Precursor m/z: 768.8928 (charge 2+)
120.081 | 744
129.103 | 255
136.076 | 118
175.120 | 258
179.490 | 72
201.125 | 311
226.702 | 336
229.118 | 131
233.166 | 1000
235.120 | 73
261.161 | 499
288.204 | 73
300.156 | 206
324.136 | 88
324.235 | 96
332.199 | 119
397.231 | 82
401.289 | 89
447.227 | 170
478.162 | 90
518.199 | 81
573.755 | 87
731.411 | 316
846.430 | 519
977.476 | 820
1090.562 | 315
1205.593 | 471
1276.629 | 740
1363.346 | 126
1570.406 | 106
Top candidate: FLADLMDNSELIR
Est. probability: 99%
Runners-up: n/a
Elemental formula: C67H109N17O22S | Calculated mass: 1535.7654 Da | Explained intensity: 81% | Bond coverage: 9 of 12 | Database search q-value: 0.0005 | From protein: 116 kDa U5 small nuclear ribonucleoprotein component (EFTUD2, Q15029) | Protein's organism: Homo sapiens | Precursor neutral mass: 1535.771 Da | Peptide ends: one end was not made by the enzyme | Order taken from the database: F1-L2, N8-E10
Interpreted peaks: a(2) (233.166) | y(8) (977.476) | imm. F (120.081) | y(11) (1276.629) | y(7) (846.430) | b(2) (261.161) | y(10) (1205.593) | y(6) (731.411) | y(9) (1090.562) | internal-DL-CO (201.125) | y(1) (175.120) | internal-LAD (300.156) | b(4) (447.227) | internal-DL (229.118) | b(3) (332.199) | y(3) (401.289) | y(2) (288.204)

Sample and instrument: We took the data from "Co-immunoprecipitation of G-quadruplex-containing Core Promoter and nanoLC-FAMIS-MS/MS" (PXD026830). Organism: Homo sapiens. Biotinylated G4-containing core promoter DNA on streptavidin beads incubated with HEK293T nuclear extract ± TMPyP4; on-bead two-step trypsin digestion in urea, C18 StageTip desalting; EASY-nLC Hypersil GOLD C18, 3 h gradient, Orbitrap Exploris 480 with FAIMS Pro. Peptides were generated by digestion with trypsin. The measurements used Orbitrap Exploris 480 as the mass spectrometer and HCD for fragmentation.